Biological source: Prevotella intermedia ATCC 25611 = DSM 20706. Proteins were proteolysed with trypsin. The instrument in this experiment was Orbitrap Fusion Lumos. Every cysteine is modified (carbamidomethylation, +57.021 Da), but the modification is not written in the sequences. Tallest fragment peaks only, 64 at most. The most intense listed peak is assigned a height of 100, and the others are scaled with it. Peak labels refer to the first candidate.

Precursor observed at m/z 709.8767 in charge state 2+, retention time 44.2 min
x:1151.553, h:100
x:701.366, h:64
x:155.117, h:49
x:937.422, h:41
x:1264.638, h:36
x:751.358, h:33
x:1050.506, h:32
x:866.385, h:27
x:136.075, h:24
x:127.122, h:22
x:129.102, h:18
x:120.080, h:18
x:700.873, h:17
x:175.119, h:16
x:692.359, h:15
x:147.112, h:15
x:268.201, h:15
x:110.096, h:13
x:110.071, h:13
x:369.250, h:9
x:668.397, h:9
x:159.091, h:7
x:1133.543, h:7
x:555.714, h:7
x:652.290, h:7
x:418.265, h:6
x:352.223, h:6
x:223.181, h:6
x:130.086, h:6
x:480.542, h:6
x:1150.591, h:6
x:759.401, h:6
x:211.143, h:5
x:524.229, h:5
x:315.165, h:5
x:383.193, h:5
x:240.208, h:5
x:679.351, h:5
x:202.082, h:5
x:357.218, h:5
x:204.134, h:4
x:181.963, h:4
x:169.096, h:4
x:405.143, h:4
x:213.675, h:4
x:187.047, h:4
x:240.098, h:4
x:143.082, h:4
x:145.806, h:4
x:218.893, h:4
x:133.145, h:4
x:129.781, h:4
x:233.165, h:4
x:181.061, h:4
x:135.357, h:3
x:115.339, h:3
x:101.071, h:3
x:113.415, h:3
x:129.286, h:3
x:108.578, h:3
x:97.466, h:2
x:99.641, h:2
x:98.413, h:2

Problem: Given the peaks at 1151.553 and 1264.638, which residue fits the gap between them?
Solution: The gap is 113.085, which matches leucine or isoleucine (L/I), residue mass 113.084.

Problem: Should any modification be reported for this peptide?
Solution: Yes, the following: an acetaldehyde adduct on the N-terminus.

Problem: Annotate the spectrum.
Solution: 175.119 -> y1, 524.229 -> y4, 652.290 -> y5, 751.358 -> y6, 866.385 -> y7, 937.422 -> y8, 1050.506 -> y9, 1151.553 -> y10, 1264.638 -> y11, 155.117 -> b1, 268.201 -> b2, 369.250 -> b3, 668.397 -> b6, 1133.543 -> y10-H2O, 352.223 -> b3-NH3, 127.122 -> a1, 240.208 -> a2, 700.873 -> precursor-H2O++, 701.366 -> precursor-NH3++, 101.071 -> imm(Q)

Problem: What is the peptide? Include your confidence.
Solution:
1. (+26)-KLTLADVQMSMR	0.85

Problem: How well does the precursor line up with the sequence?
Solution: Calculation gives m/z 709.8783, hence an error of -2.3 ppm.

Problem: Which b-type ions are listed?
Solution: b1, b2, b3 and b6.

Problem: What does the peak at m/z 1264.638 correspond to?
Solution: The peak at m/z 1264.638 is y11: the last 11 residues (LTLADVQMSMR), charge 1+.